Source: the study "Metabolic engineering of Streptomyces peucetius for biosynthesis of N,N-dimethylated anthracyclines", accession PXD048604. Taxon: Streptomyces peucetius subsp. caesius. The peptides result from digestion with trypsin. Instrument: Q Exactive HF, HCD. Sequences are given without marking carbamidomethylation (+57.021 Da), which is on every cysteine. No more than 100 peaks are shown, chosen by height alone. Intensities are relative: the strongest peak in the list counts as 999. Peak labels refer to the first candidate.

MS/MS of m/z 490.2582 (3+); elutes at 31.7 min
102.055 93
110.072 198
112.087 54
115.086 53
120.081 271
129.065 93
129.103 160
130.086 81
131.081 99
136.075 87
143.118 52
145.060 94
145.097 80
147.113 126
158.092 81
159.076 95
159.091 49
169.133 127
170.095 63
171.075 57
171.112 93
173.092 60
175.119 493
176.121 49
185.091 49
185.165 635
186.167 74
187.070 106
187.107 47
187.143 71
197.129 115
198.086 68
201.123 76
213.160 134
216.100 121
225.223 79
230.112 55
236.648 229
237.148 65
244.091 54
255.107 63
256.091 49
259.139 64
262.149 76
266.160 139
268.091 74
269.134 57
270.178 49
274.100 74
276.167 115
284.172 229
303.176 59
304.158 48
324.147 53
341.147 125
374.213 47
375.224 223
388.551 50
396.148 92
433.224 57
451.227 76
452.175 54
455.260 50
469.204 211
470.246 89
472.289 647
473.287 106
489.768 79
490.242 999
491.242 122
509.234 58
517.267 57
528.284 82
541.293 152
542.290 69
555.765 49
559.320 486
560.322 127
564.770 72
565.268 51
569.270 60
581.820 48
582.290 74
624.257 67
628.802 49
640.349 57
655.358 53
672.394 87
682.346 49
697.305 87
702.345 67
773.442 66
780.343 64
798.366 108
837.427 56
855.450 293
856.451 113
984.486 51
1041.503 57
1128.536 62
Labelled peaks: 185.165 -> a2 | 855.450 -> y8 | 284.172 -> y2 | 110.072 -> imm H | 129.103 -> y1-H2O | 541.293 -> y4 | 266.160 -> y2-H2O | 213.160 -> b2 | 147.113 -> y1 | 856.451 -> y8+i | 102.055 -> imm E | 470.246 -> y3 | 130.086 -> y1-NH3 | 186.167 -> a2+i | 274.100 -> int(SGE) | 564.770 -> y11²⁺ | 1128.536 -> y11 | 640.349 -> y5 | 1041.503 -> y10 | 837.427 -> y8-H2O | 244.091 -> int(GEG) | 565.268 -> y11²⁺+i | 984.486 -> y9 | 159.091 -> imm W | 555.765 -> y11-H2O²⁺ | 628.802 -> y13²⁺ | 270.178 -> b3 | 256.091 -> int(SGE-H2O)
Best match: VLGASGEGGTVAWHK, probability 99%
Molecular formula: C65H101N19O20
Theoretical neutral mass: 1467.7470 Da
Intensity explained: 28%
Backbone bonds with an ion: 11 of 14
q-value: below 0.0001
Organism: Streptomyces peucetius
Neutral mass: 1467.753 Da